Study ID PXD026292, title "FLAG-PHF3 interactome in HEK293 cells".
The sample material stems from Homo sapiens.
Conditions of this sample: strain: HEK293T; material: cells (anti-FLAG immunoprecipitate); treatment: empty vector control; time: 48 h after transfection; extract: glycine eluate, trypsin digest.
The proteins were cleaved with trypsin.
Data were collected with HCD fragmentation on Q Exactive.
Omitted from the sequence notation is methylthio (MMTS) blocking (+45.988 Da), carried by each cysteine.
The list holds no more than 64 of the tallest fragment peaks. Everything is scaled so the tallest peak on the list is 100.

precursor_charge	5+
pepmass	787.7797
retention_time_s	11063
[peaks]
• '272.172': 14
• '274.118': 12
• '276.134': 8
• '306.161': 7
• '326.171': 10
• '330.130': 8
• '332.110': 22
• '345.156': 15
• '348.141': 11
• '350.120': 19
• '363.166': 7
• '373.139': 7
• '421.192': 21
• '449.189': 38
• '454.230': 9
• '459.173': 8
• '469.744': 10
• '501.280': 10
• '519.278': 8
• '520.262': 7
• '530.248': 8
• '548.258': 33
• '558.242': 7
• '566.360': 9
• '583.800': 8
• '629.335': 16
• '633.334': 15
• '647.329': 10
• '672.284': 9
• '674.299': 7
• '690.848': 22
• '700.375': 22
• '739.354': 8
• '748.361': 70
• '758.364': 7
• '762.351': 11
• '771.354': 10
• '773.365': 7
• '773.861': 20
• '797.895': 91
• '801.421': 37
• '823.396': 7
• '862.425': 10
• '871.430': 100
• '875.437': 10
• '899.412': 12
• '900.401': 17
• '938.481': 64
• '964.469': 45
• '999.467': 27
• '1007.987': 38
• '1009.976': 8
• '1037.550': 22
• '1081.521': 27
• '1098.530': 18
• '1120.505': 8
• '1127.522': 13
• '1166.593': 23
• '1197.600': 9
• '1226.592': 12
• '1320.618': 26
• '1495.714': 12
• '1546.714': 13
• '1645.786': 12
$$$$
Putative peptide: VTCVVVDISKDDPEVQFSWFVDDVEVHTAQTQPR
Certainty: near certain
Other contenders: none
Calculated monoisotopic mass: 3933.8553 Da
Error: +1.7 ppm
Matched intensity: 86%
Neutral mass: 3933.862 Da
Order not shown by the fragments: V1-C3, S9-D12, P13-E14, T31-Q32, P33-R34
Marked peaks: 272.172 y2; 501.280 y4; 629.335 y5; 700.375 y6; 801.421 y7; 938.481 y8; 469.744 y8^2+; 1037.550 y9; 519.278 y9^2+; 1166.593 y10; 583.800 y10^2+; 633.334 y11^2+; 690.848 y12^2+; 1495.714 y13; 748.361 y13^2+; 797.895 y14^2+; 871.430 y15^2+; 964.469 y16^2+; 1007.987 y17^2+; 1081.521 y18^2+; 350.120 b3; 449.189 b4; 548.258 b5; 647.329 b6; 762.351 b7; 875.437 b8; 1320.618 b12; 1546.714 b14; 773.861 b14^2+; 1645.786 b15; 823.396 b15^2+; 739.354 y13-H2O^2+; 862.425 y15-H2O^2+; 999.467 y17-NH3^2+; 332.110 b3-H2O; 530.248 b5-H2O; 421.192 a4; 520.262 a5; 274.118 int SW; 276.134 int QF; 326.171 int PEV; 330.130 int VDD; 345.156 int QFS-H2O; 348.141 int CVV; 363.166 int QFS; 454.230 int PEVQ; 459.173 int DDVE